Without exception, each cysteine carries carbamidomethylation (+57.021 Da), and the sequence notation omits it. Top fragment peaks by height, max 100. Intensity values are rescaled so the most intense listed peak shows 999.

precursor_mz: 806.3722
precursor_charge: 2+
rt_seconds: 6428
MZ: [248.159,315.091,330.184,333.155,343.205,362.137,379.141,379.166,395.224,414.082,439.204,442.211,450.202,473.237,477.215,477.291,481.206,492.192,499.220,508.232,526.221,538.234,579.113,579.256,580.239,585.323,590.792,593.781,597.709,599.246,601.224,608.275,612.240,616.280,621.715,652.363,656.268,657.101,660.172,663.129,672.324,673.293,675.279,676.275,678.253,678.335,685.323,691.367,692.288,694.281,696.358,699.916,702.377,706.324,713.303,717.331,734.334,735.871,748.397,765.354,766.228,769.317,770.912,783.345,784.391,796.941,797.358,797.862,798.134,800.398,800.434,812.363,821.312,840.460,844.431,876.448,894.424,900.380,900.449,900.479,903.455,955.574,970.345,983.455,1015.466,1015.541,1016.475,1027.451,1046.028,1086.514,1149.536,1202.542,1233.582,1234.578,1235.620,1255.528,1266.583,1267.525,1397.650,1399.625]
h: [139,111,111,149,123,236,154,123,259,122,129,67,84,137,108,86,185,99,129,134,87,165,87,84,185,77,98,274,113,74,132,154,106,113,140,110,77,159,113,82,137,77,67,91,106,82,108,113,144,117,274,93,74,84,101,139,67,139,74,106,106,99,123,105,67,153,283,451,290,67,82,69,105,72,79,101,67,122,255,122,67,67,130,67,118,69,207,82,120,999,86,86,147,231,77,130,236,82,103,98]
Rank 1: QSYFADGFSVDFTK
Estimated confidence: 99%
Modified residues: none | Elemental formula: C75H102N16O24 | From protein: Thyroxine-binding globulin (LOC116065880, A0A8C9YIC8) | Location: 162-175 | Measured neutral mass: 1610.730 Da | Residues the ladder does not order: Q1-Y3, S9-D11, T13-K14
Peaks accounted for: [(248.159, "y_2"), (362.137, "b_3-NH3"), (379.166, "b_3"), (395.224, "y_3"), (442.211, "y_8-NH3++"), (508.232, "y_9++"), (526.221, "b_4"), (579.256, "b_5-H2O"), (580.239, "b_5-NH3"), (678.335, "y_6-H2O"), (694.281, "b_6-H2O"), (696.358, "y_6"), (769.317, "b_7"), (797.358, "precursor-H2O++"), (797.862, "precursor-NH3++"), (900.449, "y_8"), (1015.466, "y_9"), (1086.514, "y_10"), (1233.582, "y_11")]

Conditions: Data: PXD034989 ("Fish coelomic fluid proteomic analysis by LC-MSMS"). Digestion: trypsin. Instrument used: timsTOF Pro.